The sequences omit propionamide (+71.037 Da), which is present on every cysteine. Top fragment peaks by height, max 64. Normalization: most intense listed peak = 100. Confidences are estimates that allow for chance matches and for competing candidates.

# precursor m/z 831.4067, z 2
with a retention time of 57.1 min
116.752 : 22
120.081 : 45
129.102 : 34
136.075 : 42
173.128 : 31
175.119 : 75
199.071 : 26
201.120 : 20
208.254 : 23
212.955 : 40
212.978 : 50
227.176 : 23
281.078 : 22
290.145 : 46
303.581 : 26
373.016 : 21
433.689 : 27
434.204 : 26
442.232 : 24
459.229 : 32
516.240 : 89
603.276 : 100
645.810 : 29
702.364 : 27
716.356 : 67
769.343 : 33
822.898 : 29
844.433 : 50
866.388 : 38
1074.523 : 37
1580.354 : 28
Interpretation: [Gln->pyro-Glu]-QFLSETEKLSPEDR
Est. probability: 99%
Formula: C72H112N18O27; Mass error: +2.7 ppm; Backbone bonds with an ion: 6 of 13; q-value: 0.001
Assignments: 120.081: imm. F | 175.119: y1 | 290.145: y2 | 516.240: y4 | 603.276: y5 | 645.810: y11 2+ | 716.356: y6

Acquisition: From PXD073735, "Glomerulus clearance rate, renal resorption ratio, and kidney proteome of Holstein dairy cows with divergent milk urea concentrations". Sample source (organism): Bos taurus. Sample conditions: strain: German Holstein; material: kidney cortex and medulla; medium: total mixed ration, 15% crude protein. Protease: trypsin. Run on Q Exactive HF.